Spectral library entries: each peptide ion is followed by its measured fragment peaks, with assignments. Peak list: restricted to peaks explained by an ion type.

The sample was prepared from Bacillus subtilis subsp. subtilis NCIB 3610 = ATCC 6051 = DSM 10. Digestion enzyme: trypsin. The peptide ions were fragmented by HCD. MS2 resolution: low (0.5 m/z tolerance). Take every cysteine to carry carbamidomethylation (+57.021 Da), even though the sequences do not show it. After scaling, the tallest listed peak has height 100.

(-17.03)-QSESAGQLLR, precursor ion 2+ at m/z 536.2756
271.13	4	y2-NH3
288.22	20	y2
310.12	16	b3-H2O
328.06	11	b3
397.10	38	b4-H2O
401.25	27	y3
402.32	4	y3 isotope
415.20	13	b4
468.14	13	b5-H2O
486.11	4	b5
527.52	13	precursor-H2O++
529.23	14	y4
530.24	4	y4 isotope
543.06	4	b6
586.26	100	y5
587.25	19	y5 isotope
657.33	34	y6
658.33	13	y6 isotope
744.34	25	y7
745.39	6	y7 isotope
Conf.: 99%